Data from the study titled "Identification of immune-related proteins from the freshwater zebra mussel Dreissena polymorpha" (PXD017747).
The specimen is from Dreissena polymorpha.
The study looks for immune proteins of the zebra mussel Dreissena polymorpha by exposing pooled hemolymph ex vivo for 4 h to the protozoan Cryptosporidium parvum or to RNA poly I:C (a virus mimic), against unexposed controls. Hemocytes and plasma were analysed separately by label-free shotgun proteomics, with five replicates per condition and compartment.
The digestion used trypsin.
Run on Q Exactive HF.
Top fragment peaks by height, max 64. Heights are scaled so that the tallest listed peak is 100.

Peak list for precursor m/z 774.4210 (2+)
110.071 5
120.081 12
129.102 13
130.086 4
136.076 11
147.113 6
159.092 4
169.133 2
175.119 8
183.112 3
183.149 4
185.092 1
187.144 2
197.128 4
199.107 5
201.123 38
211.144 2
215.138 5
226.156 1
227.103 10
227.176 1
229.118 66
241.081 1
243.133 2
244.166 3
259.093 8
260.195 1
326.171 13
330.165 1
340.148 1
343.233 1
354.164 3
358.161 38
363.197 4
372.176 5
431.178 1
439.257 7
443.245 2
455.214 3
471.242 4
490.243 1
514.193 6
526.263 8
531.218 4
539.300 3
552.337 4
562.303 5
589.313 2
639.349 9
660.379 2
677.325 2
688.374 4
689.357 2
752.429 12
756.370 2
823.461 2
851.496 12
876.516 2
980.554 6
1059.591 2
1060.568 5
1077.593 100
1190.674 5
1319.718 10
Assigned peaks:
y9: 1077.593
b2: 229.118
a2: 201.123
b3: 358.161
internal PEV: 326.171
y6: 752.429
y7: 851.496
imm Y: 136.076
internal PE: 227.103
y11: 1319.718
y5: 639.349
internal EE: 259.093
y1: 175.119
y4: 526.263
internal LPEV: 439.257
y10: 1190.674
internal EL-CO: 215.138
internal EEL: 372.176
y9-NH3: 1060.568
internal PE-CO: 199.107
y3: 363.197
internal PEVLI: 552.337
internal LP-CO: 183.149
b4: 471.242
y9^2: 539.300
internal EEL-H2O: 354.164
y9-H2O: 1059.591
internal EL: 243.133
internal LP: 211.144
internal LI: 227.176
internal EE-H2O: 241.081
a3: 330.165
b3-H2O: 340.148
Leading candidate: VEELPEVLIYSTR (99%)
Modifications: none
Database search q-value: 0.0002
From protein: Sortilin-related receptor (DPMN_031557, A0A9D4RJF5)
Residues: 754-766
Protein's organism: Dreissena polymorpha
Observed mass: 1546.827 Da
Residues the ladder does not order: V1-E2, P5-E6, S11-T12